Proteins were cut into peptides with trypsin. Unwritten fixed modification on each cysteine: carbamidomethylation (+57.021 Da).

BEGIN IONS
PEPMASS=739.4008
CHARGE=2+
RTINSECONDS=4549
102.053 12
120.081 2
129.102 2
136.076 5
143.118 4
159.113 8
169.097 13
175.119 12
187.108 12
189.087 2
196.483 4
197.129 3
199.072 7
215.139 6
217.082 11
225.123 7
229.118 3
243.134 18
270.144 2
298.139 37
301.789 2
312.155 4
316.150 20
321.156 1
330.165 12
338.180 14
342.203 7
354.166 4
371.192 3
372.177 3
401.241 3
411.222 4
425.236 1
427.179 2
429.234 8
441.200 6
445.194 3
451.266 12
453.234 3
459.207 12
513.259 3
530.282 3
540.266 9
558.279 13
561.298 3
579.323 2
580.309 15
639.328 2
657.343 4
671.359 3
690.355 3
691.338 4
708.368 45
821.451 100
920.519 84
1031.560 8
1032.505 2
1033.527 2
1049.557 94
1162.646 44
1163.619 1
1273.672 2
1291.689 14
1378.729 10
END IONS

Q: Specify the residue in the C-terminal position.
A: Arginine, i.e. R.

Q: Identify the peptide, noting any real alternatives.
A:
- VSELEVIQELYR	99%

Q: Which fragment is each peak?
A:
- imm Y, 136.076
- a2, 159.113
- b2-18, 169.097
- y1, 175.119
- b2, 187.108
- SE-28 internal, 189.087
- SE-18 internal, 199.072
- EL-28 internal, 215.139
- SE internal, 217.082
- EL-18 internal, 225.123
- EV internal, 229.118
- EL internal, 243.134
- b3-18, 298.139
- SEL-18 internal, 312.155
- b3, 316.150
- y2-17, 321.156
- SEL internal, 330.165
- y2, 338.180
- LEV internal, 342.203
- ELE-18 internal, 354.166
- IQE internal, 371.192
- ELE internal, 372.177
- a4, 401.241
- b4, 429.234
- y3, 451.266
- SELE internal, 459.207
- a5, 530.282
- b5-18, 540.266
- b5, 558.279
- y4, 580.309
- b6-18, 639.328
- b6, 657.343
- y5-18, 690.355
- y5-17, 691.338
- y5, 708.368
- y6, 821.451
- y7, 920.519
- y8-18, 1031.560
- y8, 1049.557
- y9, 1162.646
- y10-18, 1273.672
- y10, 1291.689
- y11, 1378.729

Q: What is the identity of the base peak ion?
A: m/z 821.451: y6, the last 6 residues (IQELYR), charge 1+.

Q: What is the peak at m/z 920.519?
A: Identity of m/z 920.519: y7 - the last 7 residues (VIQELYR), charge 1+.

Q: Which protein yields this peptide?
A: GATA-type domain-containing protein (SMACR_09133, A0A8S8ZCD0), residues 293 to 304.

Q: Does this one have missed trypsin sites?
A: Missed sites: 0.